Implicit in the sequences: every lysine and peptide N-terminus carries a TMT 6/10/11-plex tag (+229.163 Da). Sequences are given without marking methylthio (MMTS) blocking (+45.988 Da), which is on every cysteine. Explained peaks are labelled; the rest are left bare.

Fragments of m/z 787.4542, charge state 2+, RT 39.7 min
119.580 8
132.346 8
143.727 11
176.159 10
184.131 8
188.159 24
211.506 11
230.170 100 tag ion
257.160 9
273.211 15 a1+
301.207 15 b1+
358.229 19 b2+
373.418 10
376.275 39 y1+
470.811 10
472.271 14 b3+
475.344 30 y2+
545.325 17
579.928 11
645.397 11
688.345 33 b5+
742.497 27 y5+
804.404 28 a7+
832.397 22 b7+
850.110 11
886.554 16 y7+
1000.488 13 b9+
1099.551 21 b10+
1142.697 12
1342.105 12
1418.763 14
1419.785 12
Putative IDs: {"AGNTDGSPAVVK": "99%"}
Mods: only the fixed ones
Elemental formula: C62[13C]8H118N16[15N]2O22
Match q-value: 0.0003
Protein's organism: Oryctolagus cuniculus
Observed mass: 1572.894 Da

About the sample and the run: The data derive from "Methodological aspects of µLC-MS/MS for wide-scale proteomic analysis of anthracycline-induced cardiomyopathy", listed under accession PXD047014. Sample species: Oryctolagus cuniculus. LV myocardium lysed in SDC/urea, TCEP/MMTS, acetone precipitation, Lys-C/trypsin digestion, TMT 10-plex labelling and pooling, high-pH reversed-phase fractionation, microflow (HALO C18, 1 mm) or nanoflow LC on Q Exactive Plus, positive mode MS2. Sample conditions: strain: New Zealand White; material: left ventricular myocardium; tmt channels: daunorubicin-treated and saline control, 3 animals each. Enzyme used for proteolysis: trypsin. The fragments were produced by HCD.